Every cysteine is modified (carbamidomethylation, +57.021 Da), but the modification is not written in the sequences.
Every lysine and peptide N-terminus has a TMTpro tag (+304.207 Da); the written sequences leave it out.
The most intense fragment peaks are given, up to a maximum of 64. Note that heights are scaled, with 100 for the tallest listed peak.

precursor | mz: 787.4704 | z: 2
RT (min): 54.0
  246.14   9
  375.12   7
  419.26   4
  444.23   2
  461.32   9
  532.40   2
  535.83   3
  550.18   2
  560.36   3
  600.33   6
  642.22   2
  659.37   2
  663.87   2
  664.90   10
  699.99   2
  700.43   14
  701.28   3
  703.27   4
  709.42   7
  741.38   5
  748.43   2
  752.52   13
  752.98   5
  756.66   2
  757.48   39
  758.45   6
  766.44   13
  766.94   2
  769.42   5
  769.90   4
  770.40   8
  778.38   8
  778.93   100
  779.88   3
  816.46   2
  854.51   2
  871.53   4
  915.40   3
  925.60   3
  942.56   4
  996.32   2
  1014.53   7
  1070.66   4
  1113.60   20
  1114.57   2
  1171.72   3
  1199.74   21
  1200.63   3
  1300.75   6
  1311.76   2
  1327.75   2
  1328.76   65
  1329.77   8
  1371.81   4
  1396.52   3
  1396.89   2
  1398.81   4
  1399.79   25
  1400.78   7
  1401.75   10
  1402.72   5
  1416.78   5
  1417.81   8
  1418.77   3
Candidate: RVVVLAQEEAR
Confidence: almost certain
Modifications: only the fixed ones; Molecular formula: C62[13C]7H121N19[15N]2O20; Calculated mass: 1572.9272 Da; Share of listed intensity explained: 67%; Cleavages seen: 10 of 10; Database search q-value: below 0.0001
Labelled peaks: 246.14 -> y2, 375.12 -> y3, 703.27 -> y6, 816.46 -> y7, 915.40 -> y8, 1014.53 -> y9, 1113.60 -> y10, 461.32 -> b1, 560.36 -> b2, 659.37 -> b3, 758.45 -> b4, 871.53 -> b5, 942.56 -> b6, 1070.66 -> b7, 1199.74 -> b8, 1328.76 -> b9, 664.90 -> b9++, 1399.79 -> b10, 700.43 -> b10++, 741.38 -> b4-NH3, 854.51 -> b5-NH3, 925.60 -> b6-NH3, 1311.76 -> b9-NH3, 532.40 -> a2, 1171.72 -> a8, 1300.75 -> a9, 1371.81 -> a10, 778.93 -> p-H2O++, 1114.57 -> y10 isotope, 1200.63 -> b8 isotope, 1329.77 -> b9 isotope, 1400.78 -> b10 isotope

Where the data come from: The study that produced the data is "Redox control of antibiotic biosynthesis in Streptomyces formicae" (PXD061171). Species: Streptomyces formicae. Experimental condition: material: whole-cell biomass; medium: SFM agar; time: 5 days growth. Enzyme used for proteolysis: trypsin. MS2 spectra: CID, acquired on Orbitrap Eclipse. Fragments were measured at unit resolution, so match them within 0.5 m/z.